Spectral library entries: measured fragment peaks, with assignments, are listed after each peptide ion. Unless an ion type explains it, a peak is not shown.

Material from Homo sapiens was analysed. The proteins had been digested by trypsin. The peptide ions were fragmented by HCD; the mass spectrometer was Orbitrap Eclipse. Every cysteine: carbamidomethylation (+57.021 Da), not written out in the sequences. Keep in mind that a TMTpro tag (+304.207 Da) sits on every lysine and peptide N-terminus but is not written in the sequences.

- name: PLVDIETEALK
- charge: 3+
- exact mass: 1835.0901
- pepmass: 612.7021
m/z | Relative | label
----- | ----- | -----
213.086 | 12 | int(ET-H2O)
215.102 | 6 | int(VD)
231.096 | 9 | int(ET)
305.213 | 11 | intact tag
451.318 | 78 | y1
515.349 | 28 | b2
564.402 | 44 | y2
614.417 | 22 | b3
635.438 | 23 | y3
729.444 | 100 | b4
764.481 | 7 | y4
842.527 | 24 | b5
865.527 | 7 | y5
971.569 | 17 | b6
1054.606 | 5 | b7-H2O
P(correct): 99%

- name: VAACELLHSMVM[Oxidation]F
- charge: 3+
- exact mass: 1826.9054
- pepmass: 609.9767
m/z | Relative | label
----- | ----- | -----
110.071 | 79 | immonium H
120.081 | 100 | immonium F
166.086 | 49 | y1
207.087 | 14 | int(HS-H2O)
225.098 | 24 | int(HS)
249.123 | 59 | y2-CH4SO
251.150 | 15 | int(LH)
305.214 | 17 | intact tag
313.122 | 25 | y2
338.182 | 11 | int(LHS)
348.191 | 11 | y3-CH4SO
376.288 | 11 | a1
404.283 | 45 | b1
475.320 | 53 | b2
546.357 | 53 | b3
599.833 | 48 | b8++
634.343 | 67 | b9-H2O++
643.349 | 66 | b9++
699.864 | 31 | b10-H2O++
706.388 | 24 | b4
835.431 | 74 | b5
948.514 | 63 | b6
1061.598 | 82 | b7
P(correct): 95%